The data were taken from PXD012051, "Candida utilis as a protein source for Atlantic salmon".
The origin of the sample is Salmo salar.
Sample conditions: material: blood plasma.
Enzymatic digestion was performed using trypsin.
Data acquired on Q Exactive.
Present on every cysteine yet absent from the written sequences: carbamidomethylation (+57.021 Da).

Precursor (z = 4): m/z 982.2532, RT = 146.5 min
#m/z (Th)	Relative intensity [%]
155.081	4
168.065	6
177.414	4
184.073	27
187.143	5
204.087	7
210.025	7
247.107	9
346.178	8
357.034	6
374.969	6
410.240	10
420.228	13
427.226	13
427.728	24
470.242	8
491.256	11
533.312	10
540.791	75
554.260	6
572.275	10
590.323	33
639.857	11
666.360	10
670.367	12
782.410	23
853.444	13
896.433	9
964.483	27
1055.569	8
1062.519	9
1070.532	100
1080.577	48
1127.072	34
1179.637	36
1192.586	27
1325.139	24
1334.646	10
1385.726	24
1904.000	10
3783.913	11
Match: MPELTPLAQVVVYTMLPDGEAVADSRDFPIHLCLK (70%); alternatively PMELTPLAQVVVYTMLPDGEAVADSRDFPIHLCLK (20%)
Two adjacent residues could be the other way round.
Neutral mass: 3924.984 Da
Peak assignments (best match): 346.178 [internal TML], 410.240 [internal PLAQ], 420.228 [y3], 533.312 [y4], 554.260 [b5-H2O], 572.275 [b5], 670.367 [y5], 782.410 [b7], 853.444 [b8], 964.483 [y17^2], 1070.532 [y19^2], 1080.577 [b10], 1127.072 [y20^2], 1179.637 [b11], 1192.586 [y21^2], 1385.726 [y11]